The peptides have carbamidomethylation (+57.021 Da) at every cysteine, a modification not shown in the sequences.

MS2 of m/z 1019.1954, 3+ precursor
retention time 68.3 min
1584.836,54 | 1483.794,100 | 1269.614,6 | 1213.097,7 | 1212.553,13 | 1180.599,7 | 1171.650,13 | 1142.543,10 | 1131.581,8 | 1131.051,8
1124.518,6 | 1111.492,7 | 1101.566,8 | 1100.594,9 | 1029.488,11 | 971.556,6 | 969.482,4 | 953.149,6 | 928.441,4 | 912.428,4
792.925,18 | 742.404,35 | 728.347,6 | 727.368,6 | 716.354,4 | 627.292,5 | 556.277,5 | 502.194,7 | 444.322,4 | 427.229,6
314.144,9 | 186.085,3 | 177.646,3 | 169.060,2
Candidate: GQQIEASSEVIETVTPSQAEEEVVAAIIK (0.90)
Explained intensity: 65%
Bonds covered: 9 of 28
Protein: A-kinase anchor protein 200 (Akap200, Q9VLL3)
Protein's organism: Drosophila melanogaster
Precursor neutral mass: 3054.564 Da
Ions assigned:
1584.836,54 [y(15)] | 1483.794,100 [y(14)] | 1269.614,6 [unknown] | 1213.097,7 [unknown] | 1212.553,13 [unknown] | 1180.599,7 [unknown] | 1171.650,13 [y(11)] | 1142.543,10 [unknown] | 1131.581,8 [unknown] | 1131.051,8 [unknown]
1124.518,6 [unknown] | 1111.492,7 [unknown] | 1101.566,8 [unknown] | 1100.594,9 [unknown] | 1029.488,11 [b(10)] | 971.556,6 [unknown] | 969.482,4 [unknown] | 953.149,6 [unknown] | 928.441,4 [unknown] | 912.428,4 [unknown]
792.925,18 [y(15)++] | 742.404,35 [y(14)++] | 728.347,6 [unknown] | 727.368,6 [unknown] | 716.354,4 [unknown] | 627.292,5 [unknown] | 556.277,5 [b(5)] | 502.194,7 [unknown] | 444.322,4 [y(4)] | 427.229,6 [b(4)]
314.144,9 [b(3)] | 186.085,3 [b(2)] | 177.646,3 [unknown] | 169.060,2 [b(2)-NH3]

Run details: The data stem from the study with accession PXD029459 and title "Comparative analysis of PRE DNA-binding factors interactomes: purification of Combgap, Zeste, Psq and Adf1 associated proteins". Sample organism: Drosophila melanogaster. Sample conditions: strain: S2 cells; material: nuclear extract; extract: immunoprecipitation eluate. Peptides were generated by digestion with trypsin. These spectra were measured on Orbitrap Fusion Lumos.